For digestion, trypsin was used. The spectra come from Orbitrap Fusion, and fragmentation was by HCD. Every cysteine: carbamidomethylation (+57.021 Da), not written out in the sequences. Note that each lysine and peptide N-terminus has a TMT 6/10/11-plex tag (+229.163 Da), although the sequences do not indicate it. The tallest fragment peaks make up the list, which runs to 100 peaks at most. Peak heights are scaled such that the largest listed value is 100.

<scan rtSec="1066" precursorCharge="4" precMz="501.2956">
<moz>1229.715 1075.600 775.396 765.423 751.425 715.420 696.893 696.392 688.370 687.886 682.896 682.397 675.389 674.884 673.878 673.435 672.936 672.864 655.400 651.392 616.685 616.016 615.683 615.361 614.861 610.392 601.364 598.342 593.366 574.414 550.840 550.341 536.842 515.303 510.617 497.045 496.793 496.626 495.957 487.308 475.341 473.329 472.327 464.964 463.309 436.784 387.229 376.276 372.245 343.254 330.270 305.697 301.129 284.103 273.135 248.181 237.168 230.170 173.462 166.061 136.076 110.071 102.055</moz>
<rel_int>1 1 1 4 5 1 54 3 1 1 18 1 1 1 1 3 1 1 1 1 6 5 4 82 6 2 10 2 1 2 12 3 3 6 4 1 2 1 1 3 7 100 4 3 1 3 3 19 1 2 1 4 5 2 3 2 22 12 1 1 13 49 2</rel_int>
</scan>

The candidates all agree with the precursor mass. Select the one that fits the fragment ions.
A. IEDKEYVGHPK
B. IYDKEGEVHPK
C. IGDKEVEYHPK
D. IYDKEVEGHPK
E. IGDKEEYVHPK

The answer is C.

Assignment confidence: very strong, 99%
What each peak is: 473.329 is y2; 615.361 is b7^2+; 696.893 is b8^2+; 110.071 is imm(H); 237.168 is y2^2+; 376.276 is y1; 136.076 is imm(Y); 550.840 is b6^2+; 230.170 is tag ion; 515.303 is b3; 301.129 is internal YH; 765.423 is b9^2+; 305.697 is y3^2+; 510.617 is b9^3+; 436.784 is b4^2+; 273.135 is internal YH-CO; 487.308 is a3; 387.229 is y4^2+; 343.254 is b1; 102.055 is imm(E); 610.392 is y3; 496.793 is prec-H2O^4+; 593.366 is y3-NH3; 497.045 is prec-H2O^4+ iso1; 496.626 is y8^3+; 687.886 is b8-H2O^2+; 1229.715 is b7; 715.420 is internal KEVE